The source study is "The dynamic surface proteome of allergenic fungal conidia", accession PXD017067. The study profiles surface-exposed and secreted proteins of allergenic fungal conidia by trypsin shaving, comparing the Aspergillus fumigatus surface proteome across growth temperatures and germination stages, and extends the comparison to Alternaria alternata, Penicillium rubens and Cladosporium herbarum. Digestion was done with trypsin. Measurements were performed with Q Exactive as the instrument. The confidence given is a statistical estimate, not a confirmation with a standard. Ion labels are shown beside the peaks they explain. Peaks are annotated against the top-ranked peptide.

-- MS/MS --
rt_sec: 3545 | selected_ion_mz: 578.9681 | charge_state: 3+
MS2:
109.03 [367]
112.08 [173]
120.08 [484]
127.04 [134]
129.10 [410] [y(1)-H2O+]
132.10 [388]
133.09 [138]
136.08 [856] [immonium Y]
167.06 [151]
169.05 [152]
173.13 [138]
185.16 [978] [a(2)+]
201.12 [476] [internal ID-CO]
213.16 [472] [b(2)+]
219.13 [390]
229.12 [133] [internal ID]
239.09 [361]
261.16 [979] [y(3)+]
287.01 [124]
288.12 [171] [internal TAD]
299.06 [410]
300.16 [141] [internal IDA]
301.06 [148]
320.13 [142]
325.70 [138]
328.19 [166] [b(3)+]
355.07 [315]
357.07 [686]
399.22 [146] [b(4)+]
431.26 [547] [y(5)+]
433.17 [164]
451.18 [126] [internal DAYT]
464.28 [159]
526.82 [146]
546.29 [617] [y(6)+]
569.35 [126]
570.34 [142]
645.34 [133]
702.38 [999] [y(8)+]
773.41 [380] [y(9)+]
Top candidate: VIDAYTADLAGVDGIGGK
Estimated probability: 90%
Calculated mass: 1733.8836 Da
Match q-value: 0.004
From protein: Allergen Asp f 4 (AFUA_2G03830, O60024)
Measured neutral mass: 1733.882 Da
Residues whose order the peaks leave open: V1-I2, Y5-L9, G11-V12, G14-I15, G16-K18